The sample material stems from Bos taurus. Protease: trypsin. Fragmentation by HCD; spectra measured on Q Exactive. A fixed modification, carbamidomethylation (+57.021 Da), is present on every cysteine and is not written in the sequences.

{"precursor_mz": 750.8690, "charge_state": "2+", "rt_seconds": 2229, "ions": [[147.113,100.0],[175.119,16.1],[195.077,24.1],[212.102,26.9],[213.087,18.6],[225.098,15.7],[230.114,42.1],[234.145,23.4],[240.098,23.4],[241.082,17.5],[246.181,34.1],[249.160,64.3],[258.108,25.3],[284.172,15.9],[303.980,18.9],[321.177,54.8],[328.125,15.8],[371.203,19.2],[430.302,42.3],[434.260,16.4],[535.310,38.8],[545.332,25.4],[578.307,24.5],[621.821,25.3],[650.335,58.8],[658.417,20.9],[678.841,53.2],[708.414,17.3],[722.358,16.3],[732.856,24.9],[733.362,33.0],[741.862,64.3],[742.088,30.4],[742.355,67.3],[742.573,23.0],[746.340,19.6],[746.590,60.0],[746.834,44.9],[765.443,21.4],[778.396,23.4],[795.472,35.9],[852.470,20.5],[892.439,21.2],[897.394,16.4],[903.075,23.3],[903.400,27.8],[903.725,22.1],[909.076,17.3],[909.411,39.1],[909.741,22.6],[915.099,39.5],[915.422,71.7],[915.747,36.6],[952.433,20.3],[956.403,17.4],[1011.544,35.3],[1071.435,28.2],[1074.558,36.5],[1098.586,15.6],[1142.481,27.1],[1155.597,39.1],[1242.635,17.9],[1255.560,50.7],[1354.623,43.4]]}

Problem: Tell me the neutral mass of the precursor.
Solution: By the relation M = (m/z − 1.00728) × 2, M is 1499.723 Da.

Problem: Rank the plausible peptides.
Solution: GSGGSGSSEHLDALVK
Confidence: confident, 99%
Other candidates: n/a

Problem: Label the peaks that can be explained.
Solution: y1 (147.113); y2 (246.181); b5-18 (328.125); y4 (430.302); y5 (545.332); y11^2+ (578.307); y12^2+ (621.821); y13^2+ (650.335); y6 (658.417); y14^2+ (678.841); y15^2+ (722.358); precursor-18^2+ (741.862); precursor-17^2+ (742.355); y7 (795.472); b11 (956.403); y9 (1011.544); b12 (1071.435); y10 (1098.586); b13 (1142.481); y11 (1155.597); y12 (1242.635); b14 (1255.560); b15 (1354.623)

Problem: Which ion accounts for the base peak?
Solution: m/z 147.113 is labelled y1, which refers to the last residue (K), charge 1+.

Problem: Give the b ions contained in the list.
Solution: b11, b12, b13, b14 and b15.